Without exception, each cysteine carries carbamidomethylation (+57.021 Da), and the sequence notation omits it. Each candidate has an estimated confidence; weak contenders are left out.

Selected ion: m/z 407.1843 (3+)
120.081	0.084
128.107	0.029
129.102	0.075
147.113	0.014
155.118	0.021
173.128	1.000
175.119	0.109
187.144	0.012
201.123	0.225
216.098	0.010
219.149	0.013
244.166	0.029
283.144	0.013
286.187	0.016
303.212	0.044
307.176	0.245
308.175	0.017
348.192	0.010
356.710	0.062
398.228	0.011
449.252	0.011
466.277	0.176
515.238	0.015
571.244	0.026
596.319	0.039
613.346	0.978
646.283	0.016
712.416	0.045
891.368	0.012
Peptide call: LTNNMMCAHK
Posterior probability: 90%
Other contenders: n/a
Modifications: only the fixed ones | Calculated monoisotopic mass: 1218.5308 Da | Share of listed intensity explained: 4% | Species: Dicentrarchus labrax | Order taken from the database: L1-N3, N4-M5, C7-H9
Fragment matches: 147.11 = y1+, 515.24 = y4+, 646.28 = y5+, 891.37 = y7+, 129.10 = y1-H2O+, 187.14 = a2+

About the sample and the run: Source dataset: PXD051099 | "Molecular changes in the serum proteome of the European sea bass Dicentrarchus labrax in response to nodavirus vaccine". Biological source: Dicentrarchus labrax. Sample details: material: blood serum. Enzymatic digestion was performed using trypsin. Analysis was carried out on Orbitrap Exploris 480.